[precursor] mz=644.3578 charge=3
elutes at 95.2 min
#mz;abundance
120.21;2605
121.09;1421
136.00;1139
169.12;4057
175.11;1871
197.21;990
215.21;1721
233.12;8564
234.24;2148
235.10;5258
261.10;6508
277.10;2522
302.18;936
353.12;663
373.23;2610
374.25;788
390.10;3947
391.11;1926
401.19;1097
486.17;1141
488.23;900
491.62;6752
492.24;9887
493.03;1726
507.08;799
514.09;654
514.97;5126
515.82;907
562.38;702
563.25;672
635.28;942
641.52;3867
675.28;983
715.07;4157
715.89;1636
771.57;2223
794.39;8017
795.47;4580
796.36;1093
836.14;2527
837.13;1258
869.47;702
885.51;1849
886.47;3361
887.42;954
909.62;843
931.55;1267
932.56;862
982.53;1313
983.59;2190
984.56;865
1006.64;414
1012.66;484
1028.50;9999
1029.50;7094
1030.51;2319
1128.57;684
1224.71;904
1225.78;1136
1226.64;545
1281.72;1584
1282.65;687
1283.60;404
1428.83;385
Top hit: IFEIFGPVPHPFYVIR
Est. probability: 0.99
Chemical formula: C98H139N21O20 | Precursor error: +0.5 ppm | Source protein: H/ACA ribonucleoprotein complex non-core subunit NAF1 (naf1.L, A0A8J0TCY8) | Position in protein: 309-324 | Precursor neutral mass: 1930.052 Da | Order not shown by the fragments: P7-V8, P11-I15
Peak labels: 120.21 is immonium F, 136.00 is immonium Y, 175.11 is y1, 233.12 is a2, 261.10 is b2, 390.10 is b3, 491.62 is b9-18^2, 514.97 is y8^2, 641.52 is y11^2, 715.07 is y12^2, 771.57 is y13^2, 794.39 is y6, 795.47 is y6 13C, 836.14 is y14^2, 885.51 is b8-18, 909.62 is y15^2, 931.55 is y7, 932.56 is y7 13C, 982.53 is b9-18, 1028.50 is y8, 1029.50 is y8 13C, 1224.71 is y10, 1281.72 is y11, 1282.65 is y11 13C, 1428.83 is y12

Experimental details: The sample is from Xenopus laevis. Sample conditions: material: egg extract; extract: biotinylated H3.3 N-terminal tail peptide pull-down, streptavidin beads. The enzyme used for digestion was trypsin. The measurements used Orbitrap Fusion as the mass spectrometer and HCD for fragmentation. Fragment masses are of low resolution, good to about 0.5 m/z.